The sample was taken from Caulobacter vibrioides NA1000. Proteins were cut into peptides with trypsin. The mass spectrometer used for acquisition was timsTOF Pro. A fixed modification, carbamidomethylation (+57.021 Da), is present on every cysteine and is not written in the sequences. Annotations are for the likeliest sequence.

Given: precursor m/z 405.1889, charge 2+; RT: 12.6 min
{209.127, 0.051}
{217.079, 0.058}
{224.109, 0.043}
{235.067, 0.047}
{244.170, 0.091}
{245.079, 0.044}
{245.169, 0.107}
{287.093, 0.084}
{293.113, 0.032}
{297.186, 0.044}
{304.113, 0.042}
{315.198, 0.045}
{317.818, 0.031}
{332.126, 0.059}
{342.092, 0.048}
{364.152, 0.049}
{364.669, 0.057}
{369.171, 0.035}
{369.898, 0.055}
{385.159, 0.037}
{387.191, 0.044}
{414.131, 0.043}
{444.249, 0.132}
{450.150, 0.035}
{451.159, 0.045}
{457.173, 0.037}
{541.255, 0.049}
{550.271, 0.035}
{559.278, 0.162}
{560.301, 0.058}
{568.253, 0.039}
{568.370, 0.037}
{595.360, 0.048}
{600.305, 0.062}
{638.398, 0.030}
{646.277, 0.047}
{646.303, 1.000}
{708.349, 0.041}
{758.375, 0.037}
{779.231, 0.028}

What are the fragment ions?
244.17 = y2; 315.20 = y3; 444.25 = y4; 559.28 = y5; 646.30 = y6; 541.26 = y5-H2O; 245.08 = DE internal

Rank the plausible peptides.
YSDEAPK [99%]

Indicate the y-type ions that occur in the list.
y2, y3, y4, y5 and y6.

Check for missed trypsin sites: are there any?
The peptide contains none.